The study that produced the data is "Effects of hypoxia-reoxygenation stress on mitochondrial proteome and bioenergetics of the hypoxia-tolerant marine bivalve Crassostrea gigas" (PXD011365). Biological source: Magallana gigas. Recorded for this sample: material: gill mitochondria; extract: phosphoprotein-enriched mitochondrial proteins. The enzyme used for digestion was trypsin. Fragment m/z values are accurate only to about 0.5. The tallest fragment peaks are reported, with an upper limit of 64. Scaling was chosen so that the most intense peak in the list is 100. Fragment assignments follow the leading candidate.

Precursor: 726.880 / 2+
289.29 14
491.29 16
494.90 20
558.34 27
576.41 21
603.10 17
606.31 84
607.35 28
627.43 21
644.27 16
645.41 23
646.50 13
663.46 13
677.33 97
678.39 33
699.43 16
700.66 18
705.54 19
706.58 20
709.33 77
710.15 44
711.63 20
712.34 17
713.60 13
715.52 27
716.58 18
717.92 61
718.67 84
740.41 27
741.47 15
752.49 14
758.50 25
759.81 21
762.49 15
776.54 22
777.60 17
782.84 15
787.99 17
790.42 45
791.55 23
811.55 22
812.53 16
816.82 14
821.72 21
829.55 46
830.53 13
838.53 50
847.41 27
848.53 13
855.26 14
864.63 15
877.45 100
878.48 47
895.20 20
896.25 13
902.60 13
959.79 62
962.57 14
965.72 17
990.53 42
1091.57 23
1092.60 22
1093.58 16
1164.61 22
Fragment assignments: 289.29 y(2) +NR; 491.29 y(4) +MA; 606.31 y(5) +D; 677.33 y(6) +A; 790.42 y(7) +L; 877.45 y(8) +S; 990.53 y(9) +L; 1091.57 y(10) +T; 576.41 b(5); 663.46 b(6) +S; 776.54 b(7) +L; 962.57 b(9) +AD; 1164.61 b(11) +MA; 558.34 b(5)-H2O; 645.41 b(6)-H2O; 758.50 b(7)-H2O; 829.55 b(8)-H2O; 717.92 precursor-H2O²⁺; 607.35 y(5) isotope; 646.50 b(6)-H2O isotope; 678.39 y(6) isotope; 791.55 y(7) isotope; 830.53 b(8)-H2O isotope; 878.48 y(8) isotope
First choice: TFLTLSLADMANR (prob. 99%)
Modifications: none
Bonds covered: 8 of 12
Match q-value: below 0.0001